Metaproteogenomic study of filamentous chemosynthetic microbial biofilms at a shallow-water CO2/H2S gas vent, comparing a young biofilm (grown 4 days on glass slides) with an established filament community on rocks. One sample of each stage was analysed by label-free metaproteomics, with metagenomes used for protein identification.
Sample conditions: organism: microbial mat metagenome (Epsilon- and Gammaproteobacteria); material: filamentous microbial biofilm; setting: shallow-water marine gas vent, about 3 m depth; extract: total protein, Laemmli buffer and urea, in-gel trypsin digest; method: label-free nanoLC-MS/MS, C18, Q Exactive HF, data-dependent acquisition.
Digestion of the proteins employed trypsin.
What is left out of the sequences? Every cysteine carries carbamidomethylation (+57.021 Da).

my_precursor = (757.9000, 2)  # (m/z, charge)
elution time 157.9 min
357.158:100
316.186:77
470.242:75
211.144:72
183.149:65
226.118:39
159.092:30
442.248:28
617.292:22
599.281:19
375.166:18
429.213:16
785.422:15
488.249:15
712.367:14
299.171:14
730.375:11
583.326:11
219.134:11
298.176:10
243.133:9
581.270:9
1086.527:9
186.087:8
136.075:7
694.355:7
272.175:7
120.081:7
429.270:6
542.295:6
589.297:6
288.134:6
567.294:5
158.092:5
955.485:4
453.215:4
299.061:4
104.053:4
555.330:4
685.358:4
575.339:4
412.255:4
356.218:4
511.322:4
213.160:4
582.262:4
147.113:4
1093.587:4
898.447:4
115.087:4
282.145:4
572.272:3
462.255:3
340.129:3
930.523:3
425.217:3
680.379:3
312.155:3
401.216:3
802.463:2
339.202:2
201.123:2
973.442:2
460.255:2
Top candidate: STWLEIPQMIPLS
ID confidence: very strong, 99%
Could also be: none
Molecular formula: C70H111N15O20S
Monoisotopic mass: 1513.7851 Da
Mass error: +0.3 ppm
Intensity explained: 79%
Bonds covered: 8 of 12
Neutral mass: 1513.785 Da
Ion assignments: 104.053 = M immonium, 159.092 = W immonium, 183.149 = internal-IP-CO, 201.123 = y2-H2O, 211.144 = internal-IP, 219.134 = y2, 226.118 = internal-PQ, 243.133 = internal-LE, 288.134 = internal-TW, 298.176 = y3-H2O, 316.186 = y3, 339.202 = internal-IPQ, 356.218 = internal-LEI, 357.158 = b3-H2O, 375.166 = b3, 401.216 = internal-TWL, 429.213 = internal-WLE, 429.270 = y4, 460.255 = a4, 470.242 = b4-H2O, 488.249 = b4, 542.295 = y5-H2O, 567.294 = internal-PQMIP, 589.297 = a5, 599.281 = b5-H2O, 617.292 = b5, 680.379 = internal-PQMIPL, 712.367 = b6-H2O, 730.375 = b6, 785.422 = y7, 955.485 = b8, 1086.527 = b9